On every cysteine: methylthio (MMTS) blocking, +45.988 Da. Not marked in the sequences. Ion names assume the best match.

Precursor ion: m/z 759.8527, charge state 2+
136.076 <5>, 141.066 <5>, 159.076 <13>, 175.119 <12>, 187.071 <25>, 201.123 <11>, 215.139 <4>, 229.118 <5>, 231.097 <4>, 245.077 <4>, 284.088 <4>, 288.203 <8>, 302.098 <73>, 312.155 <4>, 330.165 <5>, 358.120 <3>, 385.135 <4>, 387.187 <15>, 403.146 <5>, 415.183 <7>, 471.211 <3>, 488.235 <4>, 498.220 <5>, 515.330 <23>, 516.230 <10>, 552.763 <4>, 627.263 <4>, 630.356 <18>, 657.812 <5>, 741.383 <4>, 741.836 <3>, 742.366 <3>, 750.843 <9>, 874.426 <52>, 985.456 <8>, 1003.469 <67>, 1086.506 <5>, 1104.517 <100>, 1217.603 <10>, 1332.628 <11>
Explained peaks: 175.119 = y1 | 288.203 = y2 | 515.330 = y5 | 630.356 = y6 | 874.426 = y8 | 1003.469 = y9 | 1104.517 = y10 | 552.763 = y10++ | 1217.603 = y11 | 1332.628 = y12 | 187.071 = b2 | 302.098 = b3 | 415.183 = b4 | 516.230 = b5 | 741.383 = y7-H2O | 742.366 = y7-NH3 | 985.456 = y9-H2O | 1086.506 = y10-H2O | 657.812 = y12-H2O++ | 284.088 = b3-H2O | 498.220 = b5-H2O | 627.263 = b6-H2O | 159.076 = a2 | 387.187 = a4 | 488.235 = a5 | 750.843 = prec-H2O++ | 201.123 = DL-CO internal | 215.139 = LT internal | 229.118 = DL internal | 231.097 = TE internal | 245.077 = ED internal | 312.155 = DLT-H2O internal | 330.165 = DLT internal
Peptide matches:
1) GEDLTEDEDGGIIR [very strong]
Molecular formula: C61H99N17O28
Calculated monoisotopic mass: 1517.6845 Da
Mass error: +4.1 ppm
Taxon: Rattus norvegicus
Precursor neutral mass: 1517.691 Da
Order not fixed by the main ion series: G1-E2, D7-E8, G10-I12

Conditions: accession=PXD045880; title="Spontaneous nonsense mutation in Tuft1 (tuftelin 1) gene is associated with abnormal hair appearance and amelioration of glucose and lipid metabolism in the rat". Organism of origin: Rattus norvegicus. The proteins were cleaved with trypsin. Data were collected with HCD fragmentation on Orbitrap Exploris 480.